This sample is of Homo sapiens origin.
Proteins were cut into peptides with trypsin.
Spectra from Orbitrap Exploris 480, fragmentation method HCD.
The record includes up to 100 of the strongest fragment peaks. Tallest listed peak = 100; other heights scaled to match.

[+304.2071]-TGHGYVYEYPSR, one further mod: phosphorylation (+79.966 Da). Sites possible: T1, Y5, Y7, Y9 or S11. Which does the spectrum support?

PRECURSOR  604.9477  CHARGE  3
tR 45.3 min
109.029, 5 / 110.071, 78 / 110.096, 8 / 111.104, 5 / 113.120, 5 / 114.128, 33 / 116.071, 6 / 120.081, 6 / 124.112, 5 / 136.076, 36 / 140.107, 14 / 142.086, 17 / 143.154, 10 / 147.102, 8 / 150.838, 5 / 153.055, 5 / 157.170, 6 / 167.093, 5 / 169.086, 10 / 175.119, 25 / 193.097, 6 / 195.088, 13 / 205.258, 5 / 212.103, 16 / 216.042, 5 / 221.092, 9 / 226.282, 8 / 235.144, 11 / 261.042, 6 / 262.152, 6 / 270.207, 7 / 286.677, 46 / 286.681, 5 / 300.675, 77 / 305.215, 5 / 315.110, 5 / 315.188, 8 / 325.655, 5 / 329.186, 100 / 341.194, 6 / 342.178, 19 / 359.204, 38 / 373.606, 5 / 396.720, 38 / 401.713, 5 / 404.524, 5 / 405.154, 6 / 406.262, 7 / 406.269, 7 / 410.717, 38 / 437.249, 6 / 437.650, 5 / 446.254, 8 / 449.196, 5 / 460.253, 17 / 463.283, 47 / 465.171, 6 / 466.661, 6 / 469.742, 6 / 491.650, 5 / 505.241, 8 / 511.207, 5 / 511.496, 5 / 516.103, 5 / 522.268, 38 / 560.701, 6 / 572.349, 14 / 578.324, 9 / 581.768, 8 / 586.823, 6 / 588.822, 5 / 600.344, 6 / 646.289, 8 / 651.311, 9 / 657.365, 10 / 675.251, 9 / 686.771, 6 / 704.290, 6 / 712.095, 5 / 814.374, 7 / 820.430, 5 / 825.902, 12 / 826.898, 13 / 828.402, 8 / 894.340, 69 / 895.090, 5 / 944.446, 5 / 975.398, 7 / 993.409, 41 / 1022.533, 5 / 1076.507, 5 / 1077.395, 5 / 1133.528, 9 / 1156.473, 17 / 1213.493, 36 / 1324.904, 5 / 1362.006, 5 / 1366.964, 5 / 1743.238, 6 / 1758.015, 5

For b5 2+ at 410.717, y6 at 894.340 and y7 at 993.409, Y7 gives a match and placement on Y5 gives none. y4 at 522.268, b7 2+ at 581.768 and y5 at 651.311: consistent with Y7, not with Y9. The signal assigned to y3 at 359.204, y4 at 522.268 and y5 at 651.311 is compatible with Y7 and not with S11. The modification sits at Y7, so the peptide is [+304.2071]-TGHGYVY[+79.9663]EYPSR.

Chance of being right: 0.99
Peak identities:
110.071 immonium H
136.076 immonium Y
167.093 int. GH-CO
175.119 y1
193.097 int. GY-CO
195.088 int. GH
216.042 immonium Y(ph)
221.092 int. GY
262.152 y2
300.675 b3 2+
305.215 tag ion
329.186 b4 2+
341.194 y3-H2O
342.178 y3-NH3
359.204 y3
401.713 b5-H2O 2+
406.262 b1
410.717 b5 2+
460.253 b6 2+
463.283 b2
505.241 y4-NH3
522.268 y4
572.349 a3
581.768 b7 2+
600.344 b3
646.289 b8 2+
651.311 y5
657.365 b4
704.290 y11 2+
820.430 b5
894.340 y6
975.398 y7-H2O
993.409 y7
1156.473 y8
1213.493 y9